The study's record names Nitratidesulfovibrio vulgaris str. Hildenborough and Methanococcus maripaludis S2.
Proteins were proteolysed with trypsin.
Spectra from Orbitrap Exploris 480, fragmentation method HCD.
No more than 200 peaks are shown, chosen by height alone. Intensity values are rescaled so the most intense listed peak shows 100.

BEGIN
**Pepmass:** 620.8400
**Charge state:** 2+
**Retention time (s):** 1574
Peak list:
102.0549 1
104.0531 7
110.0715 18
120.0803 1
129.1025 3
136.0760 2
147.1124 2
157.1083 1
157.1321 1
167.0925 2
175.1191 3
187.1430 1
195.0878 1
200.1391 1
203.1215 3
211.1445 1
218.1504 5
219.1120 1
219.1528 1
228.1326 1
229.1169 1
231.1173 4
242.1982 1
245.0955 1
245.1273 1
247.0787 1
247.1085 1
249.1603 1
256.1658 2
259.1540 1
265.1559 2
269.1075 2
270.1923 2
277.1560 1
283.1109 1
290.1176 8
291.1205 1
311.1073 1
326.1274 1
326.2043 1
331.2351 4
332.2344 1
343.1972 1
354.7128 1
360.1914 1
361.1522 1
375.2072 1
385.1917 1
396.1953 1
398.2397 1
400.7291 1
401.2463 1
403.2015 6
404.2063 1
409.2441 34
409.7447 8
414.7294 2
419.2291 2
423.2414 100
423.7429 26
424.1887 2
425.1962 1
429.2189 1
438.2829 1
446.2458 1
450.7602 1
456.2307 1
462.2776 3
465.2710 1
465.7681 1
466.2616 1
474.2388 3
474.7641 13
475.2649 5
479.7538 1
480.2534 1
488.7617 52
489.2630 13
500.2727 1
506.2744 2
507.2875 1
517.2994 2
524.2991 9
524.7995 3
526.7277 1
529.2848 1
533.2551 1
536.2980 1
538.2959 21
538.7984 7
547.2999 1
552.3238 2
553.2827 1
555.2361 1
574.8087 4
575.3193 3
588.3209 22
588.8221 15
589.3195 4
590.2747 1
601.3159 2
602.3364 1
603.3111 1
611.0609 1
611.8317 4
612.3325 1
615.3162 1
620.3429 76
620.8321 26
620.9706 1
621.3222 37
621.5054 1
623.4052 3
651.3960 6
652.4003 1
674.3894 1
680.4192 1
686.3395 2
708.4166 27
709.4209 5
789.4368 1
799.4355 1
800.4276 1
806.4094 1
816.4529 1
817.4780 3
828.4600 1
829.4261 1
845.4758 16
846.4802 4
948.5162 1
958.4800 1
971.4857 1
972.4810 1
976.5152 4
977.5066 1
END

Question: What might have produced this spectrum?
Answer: RLPAGGVGHMVF
Probability: 0.98
Could also be: -

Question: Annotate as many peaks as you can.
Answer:
immonium M	104.0531
immonium H	110.0715
immonium F	120.0803
int. GH-CO	167.0925
int. GH	195.0878
int. MV-CO	203.1215
int. LP	211.1445
int. MV	231.1173
a2	242.1982
y2	265.1559
int. HM	269.1075
b2	270.1923
int. GHM	326.1274
b7 2+	326.2043
b8 2+	354.7128
y3	396.1953
b9-NH3 2+	414.7294
b9 2+	423.2414
b9 2+ isotope	423.7429
int. VGHM	425.1962
b4	438.2829
b10-H2O 2+	479.7538
b10-H2O 2+ isotope	480.2534
b10 2+	488.7617
b10 2+ isotope	489.2630
y4	533.2551
b11 2+	538.2959
b11 2+ isotope	538.7984
b6	552.3238
y5	590.2747
prec-H2O 2+	611.8317
prec-H2O 2+ isotope	612.3325
prec 2+	620.8321
b7	651.3960
b7 isotope	652.4003
a8	680.4192
b8	708.4166
b8 isotope	709.4209
a9	817.4780
b9	845.4758
b9 isotope	846.4802
a10	948.5162
y10	971.4857
y10 isotope	972.4810
b10	976.5152